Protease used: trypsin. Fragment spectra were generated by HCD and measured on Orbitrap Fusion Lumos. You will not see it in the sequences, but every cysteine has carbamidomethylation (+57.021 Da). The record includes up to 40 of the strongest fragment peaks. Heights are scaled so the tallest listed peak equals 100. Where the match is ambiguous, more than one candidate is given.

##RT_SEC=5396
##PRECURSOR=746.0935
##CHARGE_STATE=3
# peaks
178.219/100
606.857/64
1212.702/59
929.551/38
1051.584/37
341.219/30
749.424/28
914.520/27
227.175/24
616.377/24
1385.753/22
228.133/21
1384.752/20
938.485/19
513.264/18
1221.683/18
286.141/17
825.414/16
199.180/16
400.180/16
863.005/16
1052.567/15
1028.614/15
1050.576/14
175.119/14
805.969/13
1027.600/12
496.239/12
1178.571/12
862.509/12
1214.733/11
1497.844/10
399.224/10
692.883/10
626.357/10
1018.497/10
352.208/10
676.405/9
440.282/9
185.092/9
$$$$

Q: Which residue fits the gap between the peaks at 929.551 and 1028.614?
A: The residue mass of valine (V) is 99.068, which matches the gap of 99.063.

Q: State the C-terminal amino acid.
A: Arginine (R)

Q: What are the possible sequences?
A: GDINILLIGDPSVAK[+114.0429]SQLLR (prob. 0.99)

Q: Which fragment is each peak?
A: y1 +R = 175.12, y5 = 616.38, y7 +AK[+114.0429] = 929.55, y8 +V = 1028.61, y10 +PS = 1212.70, y10²⁺ = 606.86, y12 +GD = 1384.75, y12²⁺ = 692.88, y13 +I = 1497.84, y13²⁺ = 749.42, y14²⁺ +L = 805.97, y15²⁺ +L = 862.51, b3 +GDI = 286.14, b4 +N = 400.18, b5 +I = 513.26, b6 +L = 626.36, b5-NH3 = 496.24, internal PS = 185.09, internal IL-CO = 199.18, internal IL = 227.18, internal IN = 228.13, internal INI = 341.22, internal LIGD = 399.22, y15²⁺ iso1 = 863.01, y12 iso1 = 1385.75

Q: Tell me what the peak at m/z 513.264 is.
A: mz=513.264; ion=b5; description=the first 5 residues (GDINI), charge 1+

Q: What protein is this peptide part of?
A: DNA replication licensing factor MCM3 (MCM3, P25205), residues 337 to 356.

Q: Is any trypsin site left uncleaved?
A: No missed sites.

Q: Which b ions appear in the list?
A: b3, b4, b5 and b6.